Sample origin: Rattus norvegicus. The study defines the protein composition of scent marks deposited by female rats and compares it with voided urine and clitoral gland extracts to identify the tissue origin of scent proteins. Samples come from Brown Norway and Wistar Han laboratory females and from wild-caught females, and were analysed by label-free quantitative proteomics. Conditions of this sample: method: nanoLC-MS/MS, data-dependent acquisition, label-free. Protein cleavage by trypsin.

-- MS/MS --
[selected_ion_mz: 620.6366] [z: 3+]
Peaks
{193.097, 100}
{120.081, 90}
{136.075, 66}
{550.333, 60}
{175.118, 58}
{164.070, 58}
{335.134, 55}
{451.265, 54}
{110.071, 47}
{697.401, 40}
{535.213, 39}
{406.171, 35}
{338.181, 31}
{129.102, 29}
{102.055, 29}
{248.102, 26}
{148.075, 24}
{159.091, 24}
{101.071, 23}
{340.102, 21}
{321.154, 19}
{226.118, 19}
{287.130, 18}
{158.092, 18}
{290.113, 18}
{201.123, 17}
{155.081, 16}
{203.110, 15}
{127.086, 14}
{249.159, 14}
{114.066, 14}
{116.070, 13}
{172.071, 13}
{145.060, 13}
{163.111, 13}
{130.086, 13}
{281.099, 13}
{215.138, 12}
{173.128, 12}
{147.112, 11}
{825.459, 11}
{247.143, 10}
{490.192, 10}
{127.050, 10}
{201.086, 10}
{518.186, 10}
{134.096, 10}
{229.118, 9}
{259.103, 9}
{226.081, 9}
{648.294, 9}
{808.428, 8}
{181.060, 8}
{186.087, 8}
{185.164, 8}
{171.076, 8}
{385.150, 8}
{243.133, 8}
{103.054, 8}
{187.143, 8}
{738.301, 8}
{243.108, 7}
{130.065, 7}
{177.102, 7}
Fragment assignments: imm Q at 101.071 | imm E at 102.055 | imm F at 120.081 | int(SG-H2O) at 127.050 | imm Y at 136.075 | int(SG) at 145.060 | y1-NH3 at 158.092 | int(GN) at 172.071 | y1 at 175.118 | int(NA) at 186.087 | a1 at 193.097 | int(AE) at 201.086 | int(EL-CO) at 215.138 | int(NQ) at 243.108 | int(EL) at 243.133 | int(FV) at 247.143 | int(SGN) at 259.103 | y2-NH3 at 321.154 | b2 at 335.134 | y2 at 338.181 | b3 at 406.171 | y3 at 451.265 | b4-NH3 at 518.186 | b4 at 535.213 | y4 at 550.333 | b5 at 648.294 | y5 at 697.401 | y6-NH3 at 808.428 | y6 at 825.459
Suggested sequence: (+57.02)-YNAELESGNQFVLYR
Estimated probability: 75%
Observed mass: 1858.888 Da